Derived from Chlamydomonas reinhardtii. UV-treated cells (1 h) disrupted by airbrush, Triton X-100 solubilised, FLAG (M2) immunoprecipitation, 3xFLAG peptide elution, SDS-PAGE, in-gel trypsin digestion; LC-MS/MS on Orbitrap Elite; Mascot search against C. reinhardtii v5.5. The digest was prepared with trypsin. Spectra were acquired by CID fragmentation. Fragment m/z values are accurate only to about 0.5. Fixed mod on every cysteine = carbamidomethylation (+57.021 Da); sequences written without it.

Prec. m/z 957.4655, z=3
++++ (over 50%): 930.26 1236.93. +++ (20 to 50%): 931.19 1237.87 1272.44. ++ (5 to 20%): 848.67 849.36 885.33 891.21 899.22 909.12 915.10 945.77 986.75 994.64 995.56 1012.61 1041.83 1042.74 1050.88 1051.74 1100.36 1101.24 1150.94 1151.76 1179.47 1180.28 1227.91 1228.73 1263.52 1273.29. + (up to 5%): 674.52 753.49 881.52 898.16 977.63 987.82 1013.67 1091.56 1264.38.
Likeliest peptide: GAAGAAN(+0.98)GTVQLPPYAHTTAAM(+15.99)QPSQQSK [50%] or something unlisted [50%]
Observed mass: 2869.375 Da
Assignments:
y6	674.52
y24+++	848.67
y27+++	915.10
y17++	930.26
y18++	986.75
b12	1012.61
b12 13C	1013.67
y19++	1050.88
y20++	1100.36
y21++	1150.94
y22++	1179.47
y23++	1236.93
y24++	1272.44